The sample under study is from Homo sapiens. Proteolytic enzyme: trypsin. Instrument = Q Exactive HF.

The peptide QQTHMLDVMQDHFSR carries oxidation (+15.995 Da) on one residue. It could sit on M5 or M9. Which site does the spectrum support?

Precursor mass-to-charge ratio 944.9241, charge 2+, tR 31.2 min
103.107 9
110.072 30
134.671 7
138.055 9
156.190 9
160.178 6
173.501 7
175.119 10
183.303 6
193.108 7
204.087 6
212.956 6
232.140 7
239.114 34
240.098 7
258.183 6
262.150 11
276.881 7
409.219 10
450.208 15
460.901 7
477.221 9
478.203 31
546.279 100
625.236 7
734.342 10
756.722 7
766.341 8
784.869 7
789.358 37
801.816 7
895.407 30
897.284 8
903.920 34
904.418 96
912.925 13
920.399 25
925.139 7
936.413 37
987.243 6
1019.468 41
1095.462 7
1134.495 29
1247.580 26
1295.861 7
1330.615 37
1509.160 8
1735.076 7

Judged by y8 at 1019.468, y9 at 1134.495 and y10 at 1247.580, the fit is to M5 and not to M9. QQTHM(ox)LDVMQDHFSR, with M5 as the site.

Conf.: 99%
Peaks accounted for:
- 175.119: y1
- 262.150: y2
- 409.219: y3
- 546.279: y4
- 789.358: y6
- 920.399: y7
- 1019.468: y8
- 1134.495: y9
- 1247.580: y10
- 766.341: y12++
- 1330.615: y11-CH4SO
- 734.342: y12-CH4SO++
- 239.114: b2-H2O
- 240.098: b2-NH3
- 477.221: b4-H2O
- 478.203: b4-NH3
- 625.236: b5-NH3
- 912.925: prec-CH4SO++
- 936.413: prec-NH3++
- 110.072: H immonium